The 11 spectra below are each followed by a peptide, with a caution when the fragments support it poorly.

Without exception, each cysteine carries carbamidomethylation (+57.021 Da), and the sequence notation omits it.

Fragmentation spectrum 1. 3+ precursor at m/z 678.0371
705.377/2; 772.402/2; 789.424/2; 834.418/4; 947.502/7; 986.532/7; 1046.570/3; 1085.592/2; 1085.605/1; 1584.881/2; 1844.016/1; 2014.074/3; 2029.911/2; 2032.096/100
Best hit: STMKPVQK[hydroxyisobutyryl]VLEDSDLKK (confidence 40%); or something unlisted (confidence 60%)
Identified fragments: y_6 at 705.38; y_7 +E at 834.42; y_8 +L at 947.50; y_9 +V at 1046.57; y_13 at 1584.88; y_15 +MK at 1844.02; b_7 at 772.40; b_8 +K[hydroxyisobutyryl] at 986.53; b_9 +V at 1085.61; p at 2032.10

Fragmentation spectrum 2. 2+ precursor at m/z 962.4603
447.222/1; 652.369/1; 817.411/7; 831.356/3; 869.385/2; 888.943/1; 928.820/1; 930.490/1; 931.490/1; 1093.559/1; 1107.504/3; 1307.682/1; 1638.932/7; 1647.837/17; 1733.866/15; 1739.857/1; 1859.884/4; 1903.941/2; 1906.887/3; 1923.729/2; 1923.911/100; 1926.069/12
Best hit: M[Oxidation]EPENK[hydroxyisobutyryl]YLPELMAEK (confidence 40%); or something unlisted (confidence 60%)
Identified fragments: y_7 at 817.41; y_8 +L at 930.49; y_9 +Y at 1093.56; y_10 +K[hydroxyisobutyryl] at 1307.68; y_13 +PEN at 1647.84; y_14++ +E at 888.94; b_6 at 831.36; b_8 +YL at 1107.50; p at 1923.91; y_8 isotope at 931.49

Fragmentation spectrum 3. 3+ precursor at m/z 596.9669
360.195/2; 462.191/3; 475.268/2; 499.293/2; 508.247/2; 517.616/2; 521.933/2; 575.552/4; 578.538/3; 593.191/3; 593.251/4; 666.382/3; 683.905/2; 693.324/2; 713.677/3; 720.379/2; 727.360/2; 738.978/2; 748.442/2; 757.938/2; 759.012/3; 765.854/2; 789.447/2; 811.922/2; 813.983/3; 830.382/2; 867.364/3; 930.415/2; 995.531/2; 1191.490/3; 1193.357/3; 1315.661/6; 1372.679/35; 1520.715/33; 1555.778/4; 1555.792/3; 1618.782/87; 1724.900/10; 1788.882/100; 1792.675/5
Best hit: unidentified

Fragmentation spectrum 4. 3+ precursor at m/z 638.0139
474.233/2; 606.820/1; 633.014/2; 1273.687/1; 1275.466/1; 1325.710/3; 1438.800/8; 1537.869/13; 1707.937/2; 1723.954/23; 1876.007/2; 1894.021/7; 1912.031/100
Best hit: STWVILHHK[Lactyl]VYDLTK (confidence 35%); or something unlisted (confidence 65%)
Identified fragments: y_9++ at 606.82; y_10 +L at 1325.71; y_11 +I at 1438.80; y_12 +V at 1537.87; y_13 +W at 1723.95; b_4 at 474.23; p at 1912.03

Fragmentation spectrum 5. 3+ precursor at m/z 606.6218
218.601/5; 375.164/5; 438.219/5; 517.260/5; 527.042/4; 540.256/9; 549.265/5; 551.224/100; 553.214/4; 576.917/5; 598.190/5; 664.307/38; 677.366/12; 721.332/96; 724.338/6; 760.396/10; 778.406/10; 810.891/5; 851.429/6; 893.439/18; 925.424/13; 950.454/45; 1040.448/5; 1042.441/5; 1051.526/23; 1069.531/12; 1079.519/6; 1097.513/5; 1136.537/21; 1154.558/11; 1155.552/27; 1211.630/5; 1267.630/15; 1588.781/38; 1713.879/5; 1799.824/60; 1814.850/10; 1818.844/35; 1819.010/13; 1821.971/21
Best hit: HPDLK[hydroxyisobutyryl]TDGFGIDTCR (confidence 90%)
Share of listed intensity explained: 61%
From protein: Calpain small subunit 1 (Capns1, O88456)
Position in protein: 131-145
Identified fragments: y_3++ +TCR at 218.60; y_4 +D at 551.22; y_5 +I at 664.31; y_6 +G at 721.33; y_8 +GF at 925.42; y_9 +D at 1040.45; b_5 at 677.37; b_6 +T at 778.41; b_7 +D at 893.44; b_8 +G at 950.45; b_9 +F at 1097.51; b_9++ at 549.27; b_10 +G at 1154.56; b_11 +I at 1267.63; b_6-H2O at 760.40; b_7-H2O++ at 438.22; b_9-H2O at 1079.52; b_9-H2O++ at 540.26; b_10-H2O at 1136.54; a_9 at 1069.53

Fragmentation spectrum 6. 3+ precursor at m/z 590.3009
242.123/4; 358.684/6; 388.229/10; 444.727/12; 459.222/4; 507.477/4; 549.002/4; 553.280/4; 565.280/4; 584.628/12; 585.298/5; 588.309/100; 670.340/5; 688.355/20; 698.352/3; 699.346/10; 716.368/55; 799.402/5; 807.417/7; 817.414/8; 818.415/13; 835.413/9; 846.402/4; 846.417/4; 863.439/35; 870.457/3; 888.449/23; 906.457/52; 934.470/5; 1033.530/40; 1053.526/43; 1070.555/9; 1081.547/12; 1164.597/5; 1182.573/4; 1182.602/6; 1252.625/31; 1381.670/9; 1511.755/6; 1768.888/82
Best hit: EKSEK[hydroxyisobutyryl]FAFQAEVNR (confidence 90%)
Share of listed intensity explained: 82%
From protein: Endoplasmin (Hsp90b1, P08113)
Position in protein: 71-84
Identified fragments: y_3 +VNR at 388.23; y_5 +AE at 588.31; y_6 +Q at 716.37; y_6++ at 358.68; y_7 +F at 863.44; y_8 +A at 934.47; y_9 +F at 1081.55; y_12 +SEK[hydroxyisobutyryl] at 1511.76; b_5 at 688.36; b_6 +F at 835.41; b_7 +A at 906.46; b_8 +F at 1053.53; b_10 +QA at 1252.63; b_11 +E at 1381.67; y_6-H2O at 698.35; y_6-NH3 at 699.35; y_7-NH3 at 846.42; y_8-NH3++ at 459.22; b_5-H2O at 670.34; b_6-H2O at 817.41; b_7-H2O at 888.45; b_7-H2O++ at 444.73; p-NH3+++ at 584.63; p at 1768.89

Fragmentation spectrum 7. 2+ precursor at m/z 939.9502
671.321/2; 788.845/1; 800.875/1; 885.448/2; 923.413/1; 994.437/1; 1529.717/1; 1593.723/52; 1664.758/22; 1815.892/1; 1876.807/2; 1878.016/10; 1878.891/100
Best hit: TIAPCQK[hydroxyisobutyryl]AM[Oxidation]QDAEVSK (confidence 40%); or something unlisted (confidence 60%)
Identified fragments: y_8 at 923.41; y_13 at 1593.72; y_14 +A at 1664.76; b_6 at 671.32; b_7 +K[hydroxyisobutyryl] at 885.45; y_13-CH4SO at 1529.72; y_13-NH3++ at 788.85; p at 1878.89

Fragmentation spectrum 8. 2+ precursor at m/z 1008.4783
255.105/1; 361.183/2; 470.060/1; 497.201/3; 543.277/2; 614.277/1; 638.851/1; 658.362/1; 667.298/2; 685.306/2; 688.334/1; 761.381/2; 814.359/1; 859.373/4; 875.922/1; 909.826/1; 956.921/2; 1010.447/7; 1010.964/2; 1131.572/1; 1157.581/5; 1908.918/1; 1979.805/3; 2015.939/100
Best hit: EAGEQVASSPAEVAEK[Lactyl]ADR (confidence 35%); or something unlisted (confidence 65%)
Identified fragments: y_3 +ADR at 361.18; y_6 +AEK[Lactyl] at 761.38; y_10 at 1157.58; b_6 at 614.28; b_7 +A at 685.31; b_9 +SS at 859.37; b_5-H2O at 497.20; b_7-H2O at 667.30; b_11-NH3 at 1010.45; p at 2015.94

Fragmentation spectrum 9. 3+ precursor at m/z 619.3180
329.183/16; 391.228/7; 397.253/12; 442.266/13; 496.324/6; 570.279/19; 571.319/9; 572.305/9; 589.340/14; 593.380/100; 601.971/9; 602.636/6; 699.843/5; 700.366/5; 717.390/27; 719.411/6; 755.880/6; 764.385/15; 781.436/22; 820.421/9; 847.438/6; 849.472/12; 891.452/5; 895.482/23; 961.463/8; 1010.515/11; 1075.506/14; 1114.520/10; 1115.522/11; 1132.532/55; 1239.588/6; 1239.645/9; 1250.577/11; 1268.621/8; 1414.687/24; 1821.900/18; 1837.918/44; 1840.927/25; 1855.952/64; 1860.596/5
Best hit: QK[Lactyl]LFQEDNGMPVHLK (confidence 50%); or something unlisted (confidence 50%)
Identified fragments: y_3 +HLK at 397.25; y_4 +V at 496.32; y_5 +P at 593.38; y_7 +GM at 781.44; y_7++ at 391.23; y_8 +N at 895.48; y_9 +D at 1010.52; y_10++ +E at 570.28; y_12 +FQ at 1414.69; y_13++ +L at 764.39; b_2 +QK[Lactyl] at 329.18; b_3 +L at 442.27; b_4 +F at 589.34; b_5 +Q at 717.39; b_7 +ED at 961.46; b_8 +N at 1075.51; b_9 +G at 1132.53; y_11-NH3 at 1250.58; y_13-NH3++ at 755.88; b_4-H2O at 571.32; b_4-NH3 at 572.31; b_5-NH3 at 700.37; b_9-H2O at 1114.52; b_9-NH3 at 1115.52

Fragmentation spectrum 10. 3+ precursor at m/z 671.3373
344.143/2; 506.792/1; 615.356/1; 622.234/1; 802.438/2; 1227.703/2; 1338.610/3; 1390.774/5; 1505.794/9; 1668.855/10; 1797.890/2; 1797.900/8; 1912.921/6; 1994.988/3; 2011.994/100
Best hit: VDEYDYSKPIQGQQK[hydroxyisobutyryl]K (confidence 90%)
Share of listed intensity explained: 96%
From protein: Succinate dehydrogenase [ubiquinone] flavoprotein subunit, mitochondrial (Sdha, Q8K2B3)
Position in protein: 601-616
Identified fragments: y_6 at 802.44; y_8++ +PI at 506.79; y_10 +SK at 1227.70; y_11 +Y at 1390.77; y_12 +D at 1505.79; y_13 +Y at 1668.86; y_14 +E at 1797.90; y_15 +D at 1912.92; b_3 +VDE at 344.14; b_5 +YD at 622.23; b_11 at 1338.61; p at 2011.99

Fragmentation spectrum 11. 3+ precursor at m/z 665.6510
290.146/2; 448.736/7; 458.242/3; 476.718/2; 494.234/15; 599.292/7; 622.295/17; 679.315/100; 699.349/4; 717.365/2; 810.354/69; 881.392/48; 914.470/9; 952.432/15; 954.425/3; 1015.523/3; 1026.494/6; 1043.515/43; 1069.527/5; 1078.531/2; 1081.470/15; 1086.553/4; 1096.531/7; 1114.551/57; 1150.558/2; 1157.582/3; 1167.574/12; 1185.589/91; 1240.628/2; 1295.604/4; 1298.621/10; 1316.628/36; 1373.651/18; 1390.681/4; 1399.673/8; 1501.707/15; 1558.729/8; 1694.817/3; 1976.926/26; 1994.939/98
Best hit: YHGQLTK[hydroxyisobutyryl]EAAMGQGFDR (confidence 90%)
Share of listed intensity explained: 92%
From protein: Carnitine O-palmitoyltransferase 2, mitochondrial (Cpt2, P52825)
Position in protein: 538-554
Identified fragments: y_2 +DR at 290.15; y_4 +GF at 494.23; y_5 +Q at 622.30; y_6 +G at 679.32; y_7 +M at 810.35; y_8 +A at 881.39; y_9 +A at 952.43; y_9++ at 476.72; y_10 +E at 1081.47; y_11 +K[hydroxyisobutyryl] at 1295.60; y_15 at 1694.82; b_5 at 599.29; b_7 +TK[hydroxyisobutyryl] at 914.47; b_8 +E at 1043.52; b_9 +A at 1114.55; b_10 +A at 1185.59; b_11 +M at 1316.63; b_12 +G at 1373.65; b_13 +Q at 1501.71; b_14 +G at 1558.73; b_7-H2O++ at 448.74; b_8-NH3 at 1026.49; b_9-H2O at 1096.53; b_10-H2O at 1167.57; b_11-H2O at 1298.62; a_8 at 1015.52; a_9 at 1086.55; p at 1994.94

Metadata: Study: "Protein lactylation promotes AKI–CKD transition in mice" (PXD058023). The sample was obtained from Mus musculus. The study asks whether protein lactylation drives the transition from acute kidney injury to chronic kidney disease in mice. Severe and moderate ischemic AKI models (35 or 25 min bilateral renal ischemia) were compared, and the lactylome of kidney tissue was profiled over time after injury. The protease here was trypsin. The instrument used was timsTOF Pro. Where isotope peaks gave a fragment's charge, it was converted to its singly charged m/z.